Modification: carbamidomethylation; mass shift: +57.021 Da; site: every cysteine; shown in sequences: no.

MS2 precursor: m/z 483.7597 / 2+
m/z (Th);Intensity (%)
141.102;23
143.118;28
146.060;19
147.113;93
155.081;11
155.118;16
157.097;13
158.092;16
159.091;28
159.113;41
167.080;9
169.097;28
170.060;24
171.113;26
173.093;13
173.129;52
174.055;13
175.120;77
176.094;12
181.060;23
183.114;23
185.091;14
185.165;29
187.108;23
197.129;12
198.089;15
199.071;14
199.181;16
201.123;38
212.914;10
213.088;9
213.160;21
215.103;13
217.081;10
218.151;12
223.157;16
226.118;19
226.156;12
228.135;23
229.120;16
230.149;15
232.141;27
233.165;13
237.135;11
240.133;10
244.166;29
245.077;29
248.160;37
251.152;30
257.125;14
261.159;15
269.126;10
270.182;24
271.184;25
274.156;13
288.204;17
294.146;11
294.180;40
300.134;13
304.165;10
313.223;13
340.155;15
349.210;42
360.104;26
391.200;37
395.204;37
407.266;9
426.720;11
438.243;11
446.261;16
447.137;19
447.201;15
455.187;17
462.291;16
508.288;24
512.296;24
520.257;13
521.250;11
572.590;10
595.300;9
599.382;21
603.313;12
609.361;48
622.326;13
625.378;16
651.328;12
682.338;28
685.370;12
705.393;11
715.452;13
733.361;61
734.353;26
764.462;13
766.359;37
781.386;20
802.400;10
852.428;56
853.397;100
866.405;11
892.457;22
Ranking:
1) EDIFLTTK, 0.45
2) EDIFITTK, 0.45
Neutral mass: 965.505 Da
What each peak is (best match):
- y1, 147.11
- y5, 609.36
- y3, 349.21
- y2, 248.16
- b2, 245.08
- y4, 462.29
- y2-H2O, 230.15
- a2, 217.08
- b7-H2O, 802.40

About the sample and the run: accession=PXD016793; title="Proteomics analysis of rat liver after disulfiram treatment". The specimen is from Rattus norvegicus. The study asks how long-term dietary disulfiram changes the liver proteome in relation to its anti-obesity effects. Male Sprague-Dawley rats were fed standard diet alone or supplemented with a low or high dose of disulfiram for 12 weeks (8 per group). Livers were analysed by label-free proteomics. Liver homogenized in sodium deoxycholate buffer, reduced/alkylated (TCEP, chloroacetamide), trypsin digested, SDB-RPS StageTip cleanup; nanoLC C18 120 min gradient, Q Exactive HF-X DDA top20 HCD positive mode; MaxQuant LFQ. Sample conditions: strain: Sprague-Dawley; material: liver; treatment: none (standard diet alone); dose: 0 mg/kg body weight; medium: standard diet; time: 12 weeks. Protease for the digest: trypsin. Fragmentation type: HCD.